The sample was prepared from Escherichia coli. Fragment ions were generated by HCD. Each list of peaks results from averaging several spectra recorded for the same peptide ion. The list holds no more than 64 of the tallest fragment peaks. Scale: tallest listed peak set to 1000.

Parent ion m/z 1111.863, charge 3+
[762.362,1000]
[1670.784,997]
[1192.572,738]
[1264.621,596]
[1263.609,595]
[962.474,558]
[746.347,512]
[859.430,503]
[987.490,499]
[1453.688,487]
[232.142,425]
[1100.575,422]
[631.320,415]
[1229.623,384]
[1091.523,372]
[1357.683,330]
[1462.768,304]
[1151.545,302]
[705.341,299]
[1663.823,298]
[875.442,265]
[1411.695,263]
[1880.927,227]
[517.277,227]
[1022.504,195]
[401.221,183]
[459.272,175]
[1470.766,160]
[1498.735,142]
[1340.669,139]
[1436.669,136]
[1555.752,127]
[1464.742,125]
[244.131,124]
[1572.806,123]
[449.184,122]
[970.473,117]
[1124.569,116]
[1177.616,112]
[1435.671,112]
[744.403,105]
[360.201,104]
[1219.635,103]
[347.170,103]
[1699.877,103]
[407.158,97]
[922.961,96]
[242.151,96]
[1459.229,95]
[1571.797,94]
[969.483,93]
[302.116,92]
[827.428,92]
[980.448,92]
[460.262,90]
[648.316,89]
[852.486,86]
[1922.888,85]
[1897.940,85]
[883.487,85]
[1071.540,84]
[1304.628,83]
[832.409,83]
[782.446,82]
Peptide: FLRTPEYDELFSGDPIW[Trp->Kynurenin]ATESIGGMGLDGR
Probability: 0.99
Formula: C148H221N37O49S
Monoisotopic mass: 3332.5660 Da
Backbone bonds with an ion: 21 of 29
Organism: Escherichia coli
Order taken from the database: F1-E6, Y7-D8, P15-I16, G29-R30
Marked peaks:
232.142 y2
347.170 y3
401.221 int(PIW[Trp->Kynurenin])
407.158 int(FSGD)
460.262 y4
517.277 y5
648.316 y6
705.341 y7
744.403 b6
762.362 y8
832.409 y16^2
875.442 y9
962.474 y10
1022.504 b8
1091.523 y11
1151.545 b9
1192.572 y12
1263.609 y13
1264.621 b10
1411.695 b11
1435.671 y14-H2O
1436.669 y14-NH3
1453.688 y14
1498.735 b12
1555.752 b13
1663.823 y16
1670.784 b14
1880.927 b16
1922.888 y19